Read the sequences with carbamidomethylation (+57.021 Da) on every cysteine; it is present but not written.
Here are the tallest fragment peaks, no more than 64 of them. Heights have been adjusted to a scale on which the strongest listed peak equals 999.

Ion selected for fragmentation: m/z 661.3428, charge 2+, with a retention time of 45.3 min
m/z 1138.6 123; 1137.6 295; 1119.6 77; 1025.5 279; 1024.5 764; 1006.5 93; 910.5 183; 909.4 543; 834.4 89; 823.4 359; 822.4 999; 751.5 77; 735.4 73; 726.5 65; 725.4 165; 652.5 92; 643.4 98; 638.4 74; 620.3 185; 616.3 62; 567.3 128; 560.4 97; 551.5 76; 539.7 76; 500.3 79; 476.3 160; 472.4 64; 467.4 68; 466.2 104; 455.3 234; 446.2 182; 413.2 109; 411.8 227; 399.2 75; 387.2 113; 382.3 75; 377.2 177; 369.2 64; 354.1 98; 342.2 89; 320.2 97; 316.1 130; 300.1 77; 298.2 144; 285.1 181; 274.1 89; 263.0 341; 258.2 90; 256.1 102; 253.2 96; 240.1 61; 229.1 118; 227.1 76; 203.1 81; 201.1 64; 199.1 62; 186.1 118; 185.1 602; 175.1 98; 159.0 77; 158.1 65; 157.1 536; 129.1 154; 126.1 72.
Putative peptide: ALLDSPSATGAYR (very strong, 99%)
Modifications: none
Molecular formula: C57H92N16O20
Monoisotopic mass: 1320.6674 Da
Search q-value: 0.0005
Specificity: one end was not made by the enzyme
Order not fixed by the main ion series: A1-L2, G10-Y12
Labelled peaks: y8 at 822.4; y10 at 1024.5; b2 at 185.1; y9 at 909.4; a2 at 157.1; y8 13C at 823.4; y11 at 1137.6; y10 13C at 1025.5; y9^2 at 455.3; y8^2 at 411.8; y6-H2O at 620.3; y9 13C at 910.5; y7 at 725.4; b3 at 298.2; y5 at 567.3; y11 13C at 1138.6; b4 at 413.2; y4 at 466.2; y1 at 175.1; y2-H2O at 320.2; y10-H2O at 1006.5; precursor-H2O^2 at 652.5; b5 at 500.3; y6 at 638.4; y7 13C at 726.5; a5 at 472.4

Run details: enzyme=trypsin. For these measurements the instrument was Orbitrap Fusion and fragmentation was done by HCD. Fragment masses are of low resolution, good to about 0.5 m/z.